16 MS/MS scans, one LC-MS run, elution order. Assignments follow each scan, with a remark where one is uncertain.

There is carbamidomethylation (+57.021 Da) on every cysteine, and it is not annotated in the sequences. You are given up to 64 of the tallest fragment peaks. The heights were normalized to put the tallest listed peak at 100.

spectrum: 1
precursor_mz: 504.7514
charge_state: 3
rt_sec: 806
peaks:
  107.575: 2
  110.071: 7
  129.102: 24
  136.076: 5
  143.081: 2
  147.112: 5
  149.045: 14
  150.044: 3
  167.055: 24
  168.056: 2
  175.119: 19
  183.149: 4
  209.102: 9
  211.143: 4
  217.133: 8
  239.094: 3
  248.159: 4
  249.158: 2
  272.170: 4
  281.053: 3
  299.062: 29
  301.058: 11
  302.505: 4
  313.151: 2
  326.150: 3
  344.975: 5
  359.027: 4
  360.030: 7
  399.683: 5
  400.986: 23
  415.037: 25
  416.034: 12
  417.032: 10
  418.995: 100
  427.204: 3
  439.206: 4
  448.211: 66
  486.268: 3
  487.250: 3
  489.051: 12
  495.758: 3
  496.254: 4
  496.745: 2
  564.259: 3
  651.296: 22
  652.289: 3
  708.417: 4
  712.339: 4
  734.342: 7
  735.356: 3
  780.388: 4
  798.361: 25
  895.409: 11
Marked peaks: no assignments
ID: unidentified

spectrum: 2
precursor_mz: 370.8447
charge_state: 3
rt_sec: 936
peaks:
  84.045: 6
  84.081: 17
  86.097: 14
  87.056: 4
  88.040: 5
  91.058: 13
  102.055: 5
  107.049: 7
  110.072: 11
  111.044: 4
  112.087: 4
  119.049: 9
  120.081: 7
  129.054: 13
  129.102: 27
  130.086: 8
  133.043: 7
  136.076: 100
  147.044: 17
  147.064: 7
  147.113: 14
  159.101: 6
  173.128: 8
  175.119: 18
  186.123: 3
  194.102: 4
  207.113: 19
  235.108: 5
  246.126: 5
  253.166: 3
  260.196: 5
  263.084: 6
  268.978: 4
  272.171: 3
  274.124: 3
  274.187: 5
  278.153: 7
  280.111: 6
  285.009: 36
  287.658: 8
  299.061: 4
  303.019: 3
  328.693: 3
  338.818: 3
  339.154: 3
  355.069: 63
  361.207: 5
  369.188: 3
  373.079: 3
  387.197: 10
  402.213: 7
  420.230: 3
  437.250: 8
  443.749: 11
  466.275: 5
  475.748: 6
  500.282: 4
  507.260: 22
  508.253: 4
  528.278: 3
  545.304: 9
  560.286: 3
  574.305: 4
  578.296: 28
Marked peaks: 175.119 is y1 +R; 274.187 is y2 +V; 186.123 is y3++ +P; 500.282 is y4 +E; 328.693 is y5++ +R; 402.213 is y6++ +M[+15.9949]; 475.748 is y7++ +F; 443.749 is y7-CH4SO++; 133.043 is a1; 280.111 is a2; 84.045 is E-H2O immonium; 102.055 is E immonium; 112.087 is R-NH3 immonium; 120.081 is F immonium
ID: CFM[+15.9949]REPVR
Match probability: 90%

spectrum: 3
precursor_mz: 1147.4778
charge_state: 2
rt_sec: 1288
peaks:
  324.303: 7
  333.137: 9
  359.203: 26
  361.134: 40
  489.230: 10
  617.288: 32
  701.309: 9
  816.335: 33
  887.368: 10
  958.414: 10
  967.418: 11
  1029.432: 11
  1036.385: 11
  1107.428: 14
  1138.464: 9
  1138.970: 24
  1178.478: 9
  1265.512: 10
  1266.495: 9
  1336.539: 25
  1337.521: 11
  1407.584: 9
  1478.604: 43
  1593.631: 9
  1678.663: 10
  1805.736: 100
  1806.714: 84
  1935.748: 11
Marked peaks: 359.203 is y3 +PSR; 617.288 is y5 +EE; 1036.385 is y9; 1107.428 is y10 +A; 1178.478 is y11 +A; 1265.512 is y12 +S; 1336.539 is y13 +A; 1407.584 is y14 +A; 1478.604 is y15 +A; 1593.631 is y16 +D; 1805.736 is y18 +PD; 967.418 is y19++ +K; 361.134 is b4; 489.230 is b5 +K; 701.309 is b7 +PD; 816.335 is b8 +D; 887.368 is b9 +A; 958.414 is b10 +A; 1029.432 is b11 +A; 1806.714 is b19; 1935.748 is b20 +E; 1138.464 is precursor-H2O++; 1138.970 is precursor-NH3++
ID: SSGEKPDDAAASAASCGDEEPSR
Match probability: 99%

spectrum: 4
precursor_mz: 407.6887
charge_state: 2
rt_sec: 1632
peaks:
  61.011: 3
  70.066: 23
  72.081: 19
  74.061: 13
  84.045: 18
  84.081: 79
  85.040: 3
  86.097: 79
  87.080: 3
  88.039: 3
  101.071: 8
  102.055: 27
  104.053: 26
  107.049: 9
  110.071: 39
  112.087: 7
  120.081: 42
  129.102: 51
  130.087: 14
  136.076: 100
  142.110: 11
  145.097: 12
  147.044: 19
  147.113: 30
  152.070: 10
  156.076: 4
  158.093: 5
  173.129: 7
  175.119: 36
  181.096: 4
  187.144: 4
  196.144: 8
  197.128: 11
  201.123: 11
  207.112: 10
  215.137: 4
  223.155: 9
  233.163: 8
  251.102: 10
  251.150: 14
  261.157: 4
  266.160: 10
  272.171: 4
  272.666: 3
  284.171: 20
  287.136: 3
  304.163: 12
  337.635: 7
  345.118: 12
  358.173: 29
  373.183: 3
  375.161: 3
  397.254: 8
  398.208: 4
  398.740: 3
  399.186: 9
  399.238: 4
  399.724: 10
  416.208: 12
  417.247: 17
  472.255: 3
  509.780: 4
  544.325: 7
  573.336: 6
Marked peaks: no assignments
ID: no reliable match

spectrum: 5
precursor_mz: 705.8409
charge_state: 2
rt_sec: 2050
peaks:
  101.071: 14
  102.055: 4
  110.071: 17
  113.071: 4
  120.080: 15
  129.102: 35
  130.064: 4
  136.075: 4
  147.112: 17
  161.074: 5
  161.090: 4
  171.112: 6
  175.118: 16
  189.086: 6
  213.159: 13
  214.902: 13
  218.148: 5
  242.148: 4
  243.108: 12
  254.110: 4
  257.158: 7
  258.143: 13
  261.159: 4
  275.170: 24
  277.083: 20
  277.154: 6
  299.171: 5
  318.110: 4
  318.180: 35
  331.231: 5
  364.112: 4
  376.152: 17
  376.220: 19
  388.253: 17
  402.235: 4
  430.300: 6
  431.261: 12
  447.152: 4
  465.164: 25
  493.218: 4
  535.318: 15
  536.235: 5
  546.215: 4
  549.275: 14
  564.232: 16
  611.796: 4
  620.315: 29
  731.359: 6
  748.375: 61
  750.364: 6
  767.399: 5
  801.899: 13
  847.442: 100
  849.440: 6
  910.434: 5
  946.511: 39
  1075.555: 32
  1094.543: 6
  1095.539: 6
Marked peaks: 175.118 is y1 +R; 549.275 is y4 +CTL; 620.315 is y5 +A; 748.375 is y6 +Q; 847.442 is y7 +V; 946.511 is y8 +V; 1075.555 is y9 +E; 611.796 is y10++ +M[+15.9949]; 189.086 is b2 +TS; 465.164 is b4 +M[+15.9949]E; 564.232 is b5 +V; 318.110 is b3-H2O; 447.152 is b4-H2O; 546.215 is b5-H2O; 161.090 is a2; 536.235 is a5; 277.083 is int(M[+15.9949]E); 299.171 is int(VQA); 376.152 is int(M[+15.9949]EV); 101.071 is Q immonium; 102.055 is E immonium
ID: TSM[+15.9949]EVVQACTLR
Match probability: 99%

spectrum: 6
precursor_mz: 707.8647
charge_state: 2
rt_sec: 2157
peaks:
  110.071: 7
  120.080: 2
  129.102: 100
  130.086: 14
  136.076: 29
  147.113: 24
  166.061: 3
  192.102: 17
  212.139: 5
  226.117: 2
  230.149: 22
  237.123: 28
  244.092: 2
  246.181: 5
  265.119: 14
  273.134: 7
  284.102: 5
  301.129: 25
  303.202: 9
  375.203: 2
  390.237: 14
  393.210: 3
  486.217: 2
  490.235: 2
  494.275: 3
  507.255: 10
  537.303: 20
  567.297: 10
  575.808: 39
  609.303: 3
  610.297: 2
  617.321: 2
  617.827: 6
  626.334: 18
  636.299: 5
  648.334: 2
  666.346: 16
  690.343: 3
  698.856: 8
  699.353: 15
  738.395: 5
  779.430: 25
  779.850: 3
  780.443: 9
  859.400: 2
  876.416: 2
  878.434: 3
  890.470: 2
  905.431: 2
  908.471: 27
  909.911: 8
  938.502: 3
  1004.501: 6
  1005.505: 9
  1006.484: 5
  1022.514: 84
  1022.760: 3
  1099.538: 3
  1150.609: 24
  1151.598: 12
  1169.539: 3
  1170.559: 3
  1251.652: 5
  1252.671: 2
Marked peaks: 147.113 is y1 +K; 246.181 is y2 +V; 303.202 is y3 +G; 390.237 is y4 +S; 537.303 is y5 +F; 666.346 is y6 +E; 779.430 is y7 +L; 908.471 is y8 +E; 1022.514 is y9 +N; 1150.609 is y10 +K; 575.808 is y10++; 1251.652 is y11 +T; 626.334 is y11++; 265.119 is b2 +YT; 393.210 is b3 +K; 507.255 is b4 +N; 636.299 is b5 +E; 1169.539 is b10; 129.102 is y1-H2O; 130.086 is y1-NH3; 648.334 is y6-H2O; 1004.501 is y9-H2O; 567.297 is y10-NH3++; 617.321 is y11-H2O++; 375.203 is b3-H2O; 237.123 is a2; 698.856 is precursor-H2O++; 699.353 is precursor-NH3++; 212.139 is int(TK-H2O); 230.149 is int(TK); 244.092 is int(NE); 486.217 is int(NELE); 120.080 is F immonium; 136.076 is Y immonium
ID: YTKNELEFSGVK
Match probability: 99%

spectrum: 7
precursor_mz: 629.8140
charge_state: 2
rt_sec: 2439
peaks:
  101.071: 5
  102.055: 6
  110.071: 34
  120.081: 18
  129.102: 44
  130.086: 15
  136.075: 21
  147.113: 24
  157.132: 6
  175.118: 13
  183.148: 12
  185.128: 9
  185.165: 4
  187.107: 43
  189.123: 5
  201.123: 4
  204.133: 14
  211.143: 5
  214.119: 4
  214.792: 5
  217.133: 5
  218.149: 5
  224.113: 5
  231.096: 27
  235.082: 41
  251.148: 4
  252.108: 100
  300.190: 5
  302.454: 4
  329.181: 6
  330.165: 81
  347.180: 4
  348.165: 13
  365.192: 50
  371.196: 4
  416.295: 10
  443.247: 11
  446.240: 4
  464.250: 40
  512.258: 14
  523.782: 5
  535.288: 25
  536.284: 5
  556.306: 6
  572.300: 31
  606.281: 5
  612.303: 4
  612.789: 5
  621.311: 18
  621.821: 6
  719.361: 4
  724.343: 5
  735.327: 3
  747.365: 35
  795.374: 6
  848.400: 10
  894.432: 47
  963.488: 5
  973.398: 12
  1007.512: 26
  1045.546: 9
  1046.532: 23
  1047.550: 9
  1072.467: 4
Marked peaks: 147.113 is y1 +K; 204.133 is y2 +G; 464.250 is y4 +PY; 535.288 is y5 +A; 747.365 is y7 +PD; 894.432 is y8 +F; 1007.512 is y9 +I; 252.108 is b2 +NH; 365.192 is b3 +I; 512.258 is b4 +F; 724.343 is b6 +PD; 795.374 is b7 +A; 129.102 is y1-H2O; 130.086 is y1-NH3; 187.107 is y2-NH3; 446.240 is y4-H2O; 235.082 is b2-NH3; 347.180 is b3-H2O; 348.165 is b3-NH3; 224.113 is a2; 251.148 is int(HI); 110.071 is H immonium; 120.081 is F immonium; 136.075 is Y immonium
ID: NHIFPDAPYGK
Match probability: 99%

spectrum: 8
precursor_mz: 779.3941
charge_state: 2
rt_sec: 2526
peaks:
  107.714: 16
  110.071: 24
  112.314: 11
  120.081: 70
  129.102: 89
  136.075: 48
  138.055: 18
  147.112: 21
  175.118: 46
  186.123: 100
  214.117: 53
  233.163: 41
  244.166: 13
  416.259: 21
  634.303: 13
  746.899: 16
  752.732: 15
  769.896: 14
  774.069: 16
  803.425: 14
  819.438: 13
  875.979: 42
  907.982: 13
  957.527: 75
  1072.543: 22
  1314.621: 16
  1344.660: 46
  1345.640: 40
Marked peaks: 147.112 is y1 +K; 634.303 is y6; 957.527 is y9 +PLI; 1072.543 is y10 +D; 1344.660 is y13 +SGQ; 214.117 is b2 +NV; 129.102 is y1-H2O; 186.123 is a2
ID: NVSGQDPLIETGEAK
Match probability: 90%

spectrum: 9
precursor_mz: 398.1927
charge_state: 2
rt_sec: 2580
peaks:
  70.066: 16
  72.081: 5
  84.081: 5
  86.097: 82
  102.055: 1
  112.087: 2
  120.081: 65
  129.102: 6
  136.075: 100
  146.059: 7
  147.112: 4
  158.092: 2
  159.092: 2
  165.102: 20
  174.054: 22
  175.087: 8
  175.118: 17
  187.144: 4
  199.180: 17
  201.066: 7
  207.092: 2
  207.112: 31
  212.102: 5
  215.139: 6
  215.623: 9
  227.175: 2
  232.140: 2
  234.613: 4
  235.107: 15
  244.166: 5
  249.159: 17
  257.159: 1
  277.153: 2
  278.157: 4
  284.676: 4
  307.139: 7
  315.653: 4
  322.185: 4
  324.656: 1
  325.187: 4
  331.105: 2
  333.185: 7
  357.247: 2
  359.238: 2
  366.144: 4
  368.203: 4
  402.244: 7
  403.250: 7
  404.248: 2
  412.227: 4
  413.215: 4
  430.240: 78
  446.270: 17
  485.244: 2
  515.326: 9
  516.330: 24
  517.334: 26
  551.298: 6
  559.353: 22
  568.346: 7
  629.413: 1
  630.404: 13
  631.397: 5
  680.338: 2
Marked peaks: no assignments
ID: no confident match

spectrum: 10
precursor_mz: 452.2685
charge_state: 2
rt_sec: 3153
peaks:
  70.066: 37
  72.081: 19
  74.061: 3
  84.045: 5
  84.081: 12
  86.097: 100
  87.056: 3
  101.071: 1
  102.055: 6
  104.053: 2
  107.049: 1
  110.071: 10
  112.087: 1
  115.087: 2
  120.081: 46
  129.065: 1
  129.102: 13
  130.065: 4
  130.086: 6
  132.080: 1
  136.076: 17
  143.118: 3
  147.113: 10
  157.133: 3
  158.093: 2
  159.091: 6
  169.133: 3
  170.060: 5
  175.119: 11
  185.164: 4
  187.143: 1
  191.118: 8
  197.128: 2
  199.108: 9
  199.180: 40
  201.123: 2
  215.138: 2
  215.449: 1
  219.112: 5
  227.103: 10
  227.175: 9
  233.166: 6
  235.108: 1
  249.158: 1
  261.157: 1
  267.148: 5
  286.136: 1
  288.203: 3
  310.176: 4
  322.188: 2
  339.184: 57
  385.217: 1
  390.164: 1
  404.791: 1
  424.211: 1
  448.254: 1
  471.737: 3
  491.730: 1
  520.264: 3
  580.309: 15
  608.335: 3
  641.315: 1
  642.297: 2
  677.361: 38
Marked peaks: no assignments
ID: unassigned

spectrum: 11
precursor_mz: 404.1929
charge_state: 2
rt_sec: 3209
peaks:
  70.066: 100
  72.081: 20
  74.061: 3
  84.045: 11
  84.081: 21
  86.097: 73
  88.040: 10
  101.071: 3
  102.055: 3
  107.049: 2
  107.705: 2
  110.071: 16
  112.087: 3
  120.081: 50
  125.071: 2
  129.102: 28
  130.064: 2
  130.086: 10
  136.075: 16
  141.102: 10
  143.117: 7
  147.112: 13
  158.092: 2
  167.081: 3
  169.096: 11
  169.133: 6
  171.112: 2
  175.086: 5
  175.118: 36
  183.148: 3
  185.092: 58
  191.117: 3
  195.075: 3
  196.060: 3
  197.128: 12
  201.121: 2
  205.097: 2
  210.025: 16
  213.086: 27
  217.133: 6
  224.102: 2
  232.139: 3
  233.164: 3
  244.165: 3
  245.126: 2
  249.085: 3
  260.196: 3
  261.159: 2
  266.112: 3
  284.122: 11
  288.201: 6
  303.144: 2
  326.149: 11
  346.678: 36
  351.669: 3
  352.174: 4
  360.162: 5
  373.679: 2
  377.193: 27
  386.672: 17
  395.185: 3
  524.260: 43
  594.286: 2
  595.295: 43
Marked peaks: no assignments
ID: unassigned

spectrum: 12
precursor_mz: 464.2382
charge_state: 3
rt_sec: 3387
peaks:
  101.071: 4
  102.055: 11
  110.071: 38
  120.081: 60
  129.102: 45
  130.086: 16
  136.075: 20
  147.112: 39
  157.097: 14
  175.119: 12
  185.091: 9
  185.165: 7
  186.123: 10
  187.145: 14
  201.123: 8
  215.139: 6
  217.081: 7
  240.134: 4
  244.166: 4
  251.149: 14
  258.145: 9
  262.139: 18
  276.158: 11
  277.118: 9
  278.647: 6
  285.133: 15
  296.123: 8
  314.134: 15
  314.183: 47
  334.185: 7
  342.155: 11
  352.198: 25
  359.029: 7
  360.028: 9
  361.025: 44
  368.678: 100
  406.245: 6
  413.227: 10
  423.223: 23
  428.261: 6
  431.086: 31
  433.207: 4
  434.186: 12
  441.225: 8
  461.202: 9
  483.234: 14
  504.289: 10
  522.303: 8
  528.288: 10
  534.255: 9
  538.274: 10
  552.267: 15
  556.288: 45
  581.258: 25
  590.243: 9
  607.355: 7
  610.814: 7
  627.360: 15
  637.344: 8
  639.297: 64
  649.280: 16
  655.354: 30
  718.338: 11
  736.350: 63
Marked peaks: 147.112 is y1 +K; 276.158 is y2 +E; 423.223 is y3 +F; 552.267 is y4 +E; 639.297 is y5 +S; 736.350 is y6 +P; 368.678 is y6++; 215.139 is b2 +TL; 352.198 is b3 +H; 556.288 is b5 +FG; 278.647 is b5++; 655.354 is b6 +V; 129.102 is y1-H2O; 130.086 is y1-NH3; 258.145 is y2-H2O; 534.255 is y4-H2O; 718.338 is y6-H2O; 334.185 is b3-H2O; 538.274 is b5-H2O; 637.344 is b6-H2O; 187.145 is a2; 528.288 is a5; 627.360 is a6; 157.097 is int(GV); 185.091 is int(PS); 217.081 is int(SE); 251.149 is int(LH); 277.118 is int(EF); 285.133 is int(HF); 296.123 is int(PSE-H2O); 314.134 is int(PSE); 342.155 is int(HFG); 441.225 is int(HFGV); 461.202 is int(PSEF); 590.243 is int(PSEFE); 102.055 is E immonium; 110.071 is H immonium; 120.081 is F immonium
ID: TLHFGVPSEFEK
Match probability: 99%

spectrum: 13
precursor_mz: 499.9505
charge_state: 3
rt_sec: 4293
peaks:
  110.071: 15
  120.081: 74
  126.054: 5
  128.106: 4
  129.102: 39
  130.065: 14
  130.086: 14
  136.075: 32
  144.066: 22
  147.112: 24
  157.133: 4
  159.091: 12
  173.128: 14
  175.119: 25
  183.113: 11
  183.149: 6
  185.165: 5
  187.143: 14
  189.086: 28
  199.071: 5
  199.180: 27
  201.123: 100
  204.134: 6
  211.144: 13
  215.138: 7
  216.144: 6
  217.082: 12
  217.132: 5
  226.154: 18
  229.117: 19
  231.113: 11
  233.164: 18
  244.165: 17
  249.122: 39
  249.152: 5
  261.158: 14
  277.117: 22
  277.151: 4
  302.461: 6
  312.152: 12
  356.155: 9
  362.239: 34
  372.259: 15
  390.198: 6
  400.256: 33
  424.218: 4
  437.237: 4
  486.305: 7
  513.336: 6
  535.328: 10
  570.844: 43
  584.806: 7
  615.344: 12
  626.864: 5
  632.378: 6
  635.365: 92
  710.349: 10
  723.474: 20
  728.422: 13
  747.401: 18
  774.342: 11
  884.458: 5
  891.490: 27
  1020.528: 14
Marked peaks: 175.119 is y1 +R; 535.328 is y9++; 570.844 is y10++ +A; 635.365 is y11++ +E; 229.117 is b2 +DL; 201.123 is a2
ID: DLEALRLDGNIIR
Match probability: 65%
Probable co-eluting peptide: DTLFEYLENPKK (3+), giving 147.112 is y1; 217.082 is b2; 372.259 is y3; 486.305 is y4; 615.344 is y5; 891.490 is y7; 1020.528 is y8

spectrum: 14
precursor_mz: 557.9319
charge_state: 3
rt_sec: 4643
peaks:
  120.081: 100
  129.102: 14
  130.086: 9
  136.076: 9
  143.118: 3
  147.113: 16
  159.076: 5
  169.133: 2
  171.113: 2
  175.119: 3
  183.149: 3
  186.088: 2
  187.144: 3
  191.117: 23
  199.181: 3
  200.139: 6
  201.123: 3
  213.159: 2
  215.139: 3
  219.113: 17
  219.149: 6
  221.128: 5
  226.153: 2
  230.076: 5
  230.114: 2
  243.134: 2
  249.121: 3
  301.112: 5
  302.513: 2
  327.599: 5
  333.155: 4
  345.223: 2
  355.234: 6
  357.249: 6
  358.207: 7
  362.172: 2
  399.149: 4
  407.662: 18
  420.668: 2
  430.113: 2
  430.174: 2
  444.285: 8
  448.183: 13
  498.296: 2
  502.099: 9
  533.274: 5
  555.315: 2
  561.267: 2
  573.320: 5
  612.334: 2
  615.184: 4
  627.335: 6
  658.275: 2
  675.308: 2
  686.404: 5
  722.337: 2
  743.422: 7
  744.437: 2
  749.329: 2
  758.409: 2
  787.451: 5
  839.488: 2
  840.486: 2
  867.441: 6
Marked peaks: no assignments
ID: no peptide assigned

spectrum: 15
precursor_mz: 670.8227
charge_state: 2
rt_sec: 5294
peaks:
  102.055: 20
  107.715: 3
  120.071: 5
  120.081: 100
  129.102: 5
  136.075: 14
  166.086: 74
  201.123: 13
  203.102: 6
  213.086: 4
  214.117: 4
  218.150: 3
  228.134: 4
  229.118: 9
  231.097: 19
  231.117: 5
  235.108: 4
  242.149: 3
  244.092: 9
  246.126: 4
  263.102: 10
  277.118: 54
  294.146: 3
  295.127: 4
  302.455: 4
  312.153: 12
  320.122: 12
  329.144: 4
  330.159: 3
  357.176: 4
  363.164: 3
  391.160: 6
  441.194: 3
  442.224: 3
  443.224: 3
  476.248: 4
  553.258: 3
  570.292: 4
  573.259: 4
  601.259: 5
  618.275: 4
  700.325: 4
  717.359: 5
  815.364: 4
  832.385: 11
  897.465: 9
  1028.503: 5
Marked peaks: no assignments
ID: none found

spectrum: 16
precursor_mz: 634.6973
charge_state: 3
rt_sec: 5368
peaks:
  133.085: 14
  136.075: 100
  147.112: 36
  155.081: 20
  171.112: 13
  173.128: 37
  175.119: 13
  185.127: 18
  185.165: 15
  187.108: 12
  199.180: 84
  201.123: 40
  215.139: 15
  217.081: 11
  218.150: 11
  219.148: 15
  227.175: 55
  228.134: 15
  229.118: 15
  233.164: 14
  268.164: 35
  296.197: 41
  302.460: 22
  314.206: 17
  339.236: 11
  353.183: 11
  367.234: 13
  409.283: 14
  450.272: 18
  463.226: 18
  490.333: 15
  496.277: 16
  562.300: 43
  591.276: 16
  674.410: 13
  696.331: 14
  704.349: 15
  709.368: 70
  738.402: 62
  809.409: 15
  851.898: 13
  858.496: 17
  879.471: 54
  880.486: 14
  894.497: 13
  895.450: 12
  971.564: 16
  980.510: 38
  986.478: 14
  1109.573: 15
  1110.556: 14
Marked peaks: 147.112 is y1 +K; 218.150 is y2 +A; 463.226 is y4 +NM; 562.300 is y5 +V; 709.368 is y6 +F; 879.471 is y8 +GL; 980.510 is y9 +T; 1109.573 is y10 +E; 738.402 is y14++; 227.175 is b2 +LL; 314.206 is b3 +S; 201.123 is y2-NH3; 296.197 is b3-H2O; 409.283 is b4-H2O; 199.180 is a2; 155.081 is int(PG); 171.112 is int(GL); 229.118 is int(VE); 268.164 is int(IPG); 367.234 is int(PGLV); 496.277 is int(PGLVE)
ID: LLSIPGLVETGLFVNMAK
Match probability: 99%

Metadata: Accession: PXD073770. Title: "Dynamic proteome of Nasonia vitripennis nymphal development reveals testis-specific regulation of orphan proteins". Source species: Nasonia vitripennis. Digest: trypsin. Which instrument? Q Exactive HF.